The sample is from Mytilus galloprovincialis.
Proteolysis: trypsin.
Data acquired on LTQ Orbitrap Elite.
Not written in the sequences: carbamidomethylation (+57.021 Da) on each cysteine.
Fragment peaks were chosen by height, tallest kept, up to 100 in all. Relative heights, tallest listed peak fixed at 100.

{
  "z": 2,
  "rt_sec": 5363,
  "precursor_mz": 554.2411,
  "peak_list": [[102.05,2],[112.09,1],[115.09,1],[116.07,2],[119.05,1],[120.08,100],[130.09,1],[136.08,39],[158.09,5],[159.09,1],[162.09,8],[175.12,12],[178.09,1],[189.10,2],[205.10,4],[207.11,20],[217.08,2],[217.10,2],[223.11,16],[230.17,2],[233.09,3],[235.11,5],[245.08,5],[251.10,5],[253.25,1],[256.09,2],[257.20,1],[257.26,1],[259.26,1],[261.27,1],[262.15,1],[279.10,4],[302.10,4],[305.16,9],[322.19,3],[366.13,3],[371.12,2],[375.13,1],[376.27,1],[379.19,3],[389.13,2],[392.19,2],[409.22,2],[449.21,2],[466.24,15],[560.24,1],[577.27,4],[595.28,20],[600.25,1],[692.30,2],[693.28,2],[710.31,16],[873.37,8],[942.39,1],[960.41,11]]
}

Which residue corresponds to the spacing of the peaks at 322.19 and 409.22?
The match is serine (S): gap 87.03, residue mass 87.03.

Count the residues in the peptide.
9 residues long.

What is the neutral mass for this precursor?
1106.468 Da, which is the difference m/z − 1.00728 multiplied by 2.

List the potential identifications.
FSYDEGSFR
Certainty: 99%

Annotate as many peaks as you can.
102.05: imm(E), 112.09: imm(R-NH3), 120.08: imm(F), 136.08: imm(Y), 158.09: y1-NH3, 175.12: y1, 207.11: a2, 217.08: int DE-CO, 217.10: b2-H2O, 223.11: int SY-CO, 233.09: int SY-H2O, 235.11: b2, 245.08: int DE, 251.10: int SY, 279.10: int YD, 302.10: int DEG, 305.16: y2-NH3, 322.19: y2, 366.13: int SYD, 389.13: int DEGS, 392.19: y3-NH3, 409.22: y3, 449.21: y4-NH3, 466.24: y4, 577.27: y5-H2O, 595.28: y5, 692.30: y6-H2O, 693.28: y6-NH3, 710.31: y6, 873.37: y7, 942.39: y8-H2O, 960.41: y8